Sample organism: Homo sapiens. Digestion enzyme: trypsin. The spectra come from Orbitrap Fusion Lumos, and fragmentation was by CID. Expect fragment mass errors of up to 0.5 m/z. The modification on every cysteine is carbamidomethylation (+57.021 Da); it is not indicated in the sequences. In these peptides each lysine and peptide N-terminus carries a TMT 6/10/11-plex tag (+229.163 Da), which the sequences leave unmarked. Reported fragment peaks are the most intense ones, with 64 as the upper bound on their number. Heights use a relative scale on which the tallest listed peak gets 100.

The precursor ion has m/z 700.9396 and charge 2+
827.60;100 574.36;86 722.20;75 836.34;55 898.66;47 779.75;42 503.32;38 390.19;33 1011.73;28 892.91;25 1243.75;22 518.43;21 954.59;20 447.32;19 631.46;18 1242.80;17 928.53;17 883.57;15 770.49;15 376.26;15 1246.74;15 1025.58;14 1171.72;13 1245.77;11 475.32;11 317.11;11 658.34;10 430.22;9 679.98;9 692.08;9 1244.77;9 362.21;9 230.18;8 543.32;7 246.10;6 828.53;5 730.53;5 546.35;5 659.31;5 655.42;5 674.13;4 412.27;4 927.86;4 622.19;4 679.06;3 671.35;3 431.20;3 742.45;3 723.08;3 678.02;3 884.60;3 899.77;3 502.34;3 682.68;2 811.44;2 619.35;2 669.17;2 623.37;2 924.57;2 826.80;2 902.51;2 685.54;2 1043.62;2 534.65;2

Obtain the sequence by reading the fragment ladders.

The neutral mass calculated from the precursor m/z 700.9396 and charge 2+ is 1399.865 Da.

Starting from water plus a proton (19.018), the y series reads from the C-terminus:
y1 376.26: +357.24 = K(+229.16)
y2 447.32: +71.06 = A
y3 518.43: +71.11 = A
y4 631.46: +113.03 = L/I
y5 730.53: +99.07 = V
y6 827.60: +97.07 = P
y7 898.66: +71.06 = A
y8 1011.73: +113.07 = L/I
From the end of the y ladder to the whole peptide (MH+): 389.14 = C(+57.02) with the terminal +229.16

Reading the b ions from the N-terminus, with a proton (1.007) as the start:
b1 390.19: +389.18 = C(+57.02) with the terminal +229.16
b2 503.32: +113.13 = L/I
b3 574.36: +71.04 = A
b4 671.35: +96.99 = P
b5 770.49: +99.14 = V
b6 883.57: +113.08 = L/I
b7 954.59: +71.02 = A
b8 1025.58: +70.99 = A
From the last b ion to the whole peptide (MH+, less water): 357.28 = K(+229.16)

Match: CIAPVLAAK, calculated mass 1399.863 Da. The ladders do not distinguish L from I.

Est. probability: 99%
Fragment annotation: 376.26 is y1 +K | 447.32 is y2 +A | 518.43 is y3 +A | 631.46 is y4 +L | 730.53 is y5 +V | 827.60 is y6 +P | 898.66 is y7 +A | 1011.73 is y8 +I | 390.19 is b1 +C | 503.32 is b2 +I | 574.36 is b3 +A | 671.35 is b4 +P | 770.49 is b5 +V | 883.57 is b6 +L | 954.59 is b7 +A | 1025.58 is b8 +A | 430.22 is y2-NH3 | 362.21 is a1 | 475.32 is a2 | 546.35 is a3 | 742.45 is a5 | 692.08 is p-H2O 2+ | 431.20 is y2-NH3 isotope | 828.53 is y6 isotope | 884.60 is b6 isotope | 899.77 is y7 isotope